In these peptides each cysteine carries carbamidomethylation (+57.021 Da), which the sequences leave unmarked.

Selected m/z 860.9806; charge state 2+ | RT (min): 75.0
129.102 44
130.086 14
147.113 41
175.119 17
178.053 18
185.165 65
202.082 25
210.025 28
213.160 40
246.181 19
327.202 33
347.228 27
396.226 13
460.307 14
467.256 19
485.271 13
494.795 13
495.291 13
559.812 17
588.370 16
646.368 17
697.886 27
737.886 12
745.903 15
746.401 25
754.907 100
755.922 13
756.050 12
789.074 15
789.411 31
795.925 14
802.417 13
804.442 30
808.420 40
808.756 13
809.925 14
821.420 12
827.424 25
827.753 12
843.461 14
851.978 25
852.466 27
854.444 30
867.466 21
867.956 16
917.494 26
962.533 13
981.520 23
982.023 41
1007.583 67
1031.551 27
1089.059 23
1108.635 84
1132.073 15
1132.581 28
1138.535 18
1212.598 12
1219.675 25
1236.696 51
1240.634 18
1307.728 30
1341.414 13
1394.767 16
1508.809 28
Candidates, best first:
1. IVNSAQTGSFKQLTVK - 99%
Modified residues: none
Elemental formula: C76H129N21O24
Calculated mass: 1719.9519 Da
Precursor mass error: -3.1 ppm
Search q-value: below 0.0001
Organism: Homo sapiens
Residues whose order the peaks leave open: G8-K11, Q12-L13
Matched peaks: 754.91 [y14++], 1108.64 [y10], 1007.58 [y9], 185.17 [a2], 1236.70 [y11], 129.10 [y1-H2O], 147.11 [y1], 213.16 [b2], 327.20 [b3], 804.44 [y15++], 1307.73 [y12], 1508.81 [y14], 852.47 [parent-NH3++], 347.23 [y3], 697.89 [y13++], 851.98 [parent-H2O++], 202.08 [internal-NS], 1219.68 [y11-NH3], 746.40 [y14-H2O++ isotope], 246.18 [y2], 467.26 [b5-H2O], 588.37 [y5], 1394.77 [y13], 745.90 [y14-H2O++], 130.09 [y1-NH3], 795.93 [y15-NH3++], 495.29 [y9-H2O++], 396.23 [b4-H2O], 485.27 [b5]

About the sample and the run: Species in the dataset: Homo sapiens and Mus musculus. Proteolytic enzyme: trypsin. Measured on Q Exactive.